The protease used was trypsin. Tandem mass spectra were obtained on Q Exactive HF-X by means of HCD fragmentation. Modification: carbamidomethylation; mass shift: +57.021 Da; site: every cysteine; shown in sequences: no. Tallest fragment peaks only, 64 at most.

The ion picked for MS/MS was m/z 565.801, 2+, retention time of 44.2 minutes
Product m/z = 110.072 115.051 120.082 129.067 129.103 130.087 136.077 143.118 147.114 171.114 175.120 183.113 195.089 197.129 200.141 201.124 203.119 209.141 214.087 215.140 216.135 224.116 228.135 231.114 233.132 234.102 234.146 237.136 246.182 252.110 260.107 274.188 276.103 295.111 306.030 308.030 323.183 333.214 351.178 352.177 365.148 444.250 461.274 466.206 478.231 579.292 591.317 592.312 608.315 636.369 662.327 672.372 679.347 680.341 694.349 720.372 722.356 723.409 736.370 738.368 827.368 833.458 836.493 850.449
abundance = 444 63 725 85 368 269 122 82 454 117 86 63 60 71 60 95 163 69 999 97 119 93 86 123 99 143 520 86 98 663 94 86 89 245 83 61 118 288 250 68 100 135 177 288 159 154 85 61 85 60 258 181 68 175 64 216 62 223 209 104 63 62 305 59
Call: FM(ox)ISYNLVK
Chance of being right: 99%
Modifications: oxidation on M2
Elemental formula: C53H83N11O14S
Calculated monoisotopic mass: 1129.5842 Da
Bonds covered: 5 of 8
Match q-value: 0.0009
Peak assignments: 120.082 -> imm. F | 129.103 -> y1-H2O | 130.087 -> y1-NH3 | 136.077 -> imm. Y | 147.114 -> y1 | 231.114 -> b2-CH4SO | 246.182 -> y2 | 295.111 -> b2 | 365.148 -> int SYN | 478.231 -> int ISYN | 636.369 -> y5 | 723.409 -> y6 | 836.493 -> y7